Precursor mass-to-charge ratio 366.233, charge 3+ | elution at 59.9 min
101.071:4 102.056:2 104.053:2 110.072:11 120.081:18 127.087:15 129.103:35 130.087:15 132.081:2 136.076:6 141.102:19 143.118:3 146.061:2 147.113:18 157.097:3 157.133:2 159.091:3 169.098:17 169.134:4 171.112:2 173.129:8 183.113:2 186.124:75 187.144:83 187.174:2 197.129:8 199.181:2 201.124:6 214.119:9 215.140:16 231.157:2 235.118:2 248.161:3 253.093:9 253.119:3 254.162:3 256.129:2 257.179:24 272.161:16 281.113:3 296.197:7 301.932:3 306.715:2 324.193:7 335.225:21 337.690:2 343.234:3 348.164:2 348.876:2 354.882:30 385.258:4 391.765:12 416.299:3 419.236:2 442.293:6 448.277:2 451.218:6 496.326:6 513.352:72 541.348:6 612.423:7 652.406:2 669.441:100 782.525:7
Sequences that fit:
* NVTLGVPRLK (0.99)
Mods: none
Explained intensity: 73%
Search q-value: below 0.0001
From protein: DNA-directed RNA polymerase II subunit RPB1 (Polr2a, P08775)
Species: Mus musculus
Residues whose order the peaks leave open: N1-V2, R8-L9
Interpreted peaks: y1 +K (147.113), y3 +RL (416.299), y4 +P (513.352), y4^2 (257.179), y5 +V (612.423), y5^2 (306.715), y6 +G (669.441), y6^2 (335.225), y7 +L (782.525), y7^2 (391.765), y8^2 +T (442.293), b2 +NV (214.119), y1-H2O (129.103), y1-NH3 (130.087), y4-NH3 (496.326), a2 (186.124), internal-LG-CO (143.118), internal-GV (157.097), internal-VP-CO (169.134), internal-LG (171.112), internal-VT-CO (173.129), internal-VT-H2O (183.113), internal-TL-CO (187.144), internal-VP (197.129), internal-VT (201.124), internal-TL (215.140), internal-PR (254.162), internal-TLG (272.161)

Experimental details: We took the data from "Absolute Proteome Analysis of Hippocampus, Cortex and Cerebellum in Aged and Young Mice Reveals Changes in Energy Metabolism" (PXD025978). The sample was taken from Mus musculus. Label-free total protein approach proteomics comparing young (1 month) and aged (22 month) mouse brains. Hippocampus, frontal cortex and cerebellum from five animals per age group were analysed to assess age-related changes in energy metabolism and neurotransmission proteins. Experimental condition: strain: C57BL/10J; extract: SDS lysate, MED FASP LysC and trypsin digest. Enzymatic digestion was performed using trypsin. Acquired on Q Exactive HF with HCD.